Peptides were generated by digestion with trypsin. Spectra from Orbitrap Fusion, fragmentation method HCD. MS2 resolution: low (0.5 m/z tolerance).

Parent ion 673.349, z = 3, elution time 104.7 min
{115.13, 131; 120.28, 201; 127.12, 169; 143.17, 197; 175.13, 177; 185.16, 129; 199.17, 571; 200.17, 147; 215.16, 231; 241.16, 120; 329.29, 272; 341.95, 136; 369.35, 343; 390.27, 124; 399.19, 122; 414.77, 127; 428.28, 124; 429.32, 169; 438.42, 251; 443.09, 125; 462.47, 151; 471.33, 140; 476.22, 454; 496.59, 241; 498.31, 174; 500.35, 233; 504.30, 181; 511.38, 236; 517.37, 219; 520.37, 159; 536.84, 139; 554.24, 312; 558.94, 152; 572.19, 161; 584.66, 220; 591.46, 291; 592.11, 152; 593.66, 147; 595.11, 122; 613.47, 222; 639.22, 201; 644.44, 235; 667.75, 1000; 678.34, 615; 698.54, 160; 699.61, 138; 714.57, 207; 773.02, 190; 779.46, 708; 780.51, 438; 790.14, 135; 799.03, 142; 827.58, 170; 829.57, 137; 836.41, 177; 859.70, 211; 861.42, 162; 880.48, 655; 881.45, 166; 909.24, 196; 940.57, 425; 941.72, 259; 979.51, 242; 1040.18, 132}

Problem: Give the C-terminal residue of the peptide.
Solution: It is arginine (R).

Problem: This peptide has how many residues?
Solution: 19 residues in total.

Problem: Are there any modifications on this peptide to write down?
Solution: No modification to report.

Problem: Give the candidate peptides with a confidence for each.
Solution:
* ILGITDLVDVVTTSDDADR: secure

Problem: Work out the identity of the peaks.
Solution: 175.13 y1; 476.22 y4; 591.46 y5; 678.34 y6; 779.46 y7; 390.27 y7^2+; 880.48 y8; 979.51 y9; 613.47 b6; 940.57 b9; 520.37 b10^2+; 714.57 b14^2+; 829.57 b16^2+; 511.38 b10-H2O^2+; 199.17 a2; 369.35 a4; 698.54 a7; 667.75 p-H2O^3+; 780.51 y7 isotope; 881.45 y8 isotope; 941.72 b9 isotope

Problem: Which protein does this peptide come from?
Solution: HAD family hydrolase (BK022_23540, A0A1S1P0Z0), residues 124 to 142 (shared; other genes: 2).

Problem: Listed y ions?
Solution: y1, y4, y5, y6, y7, y8 and y9.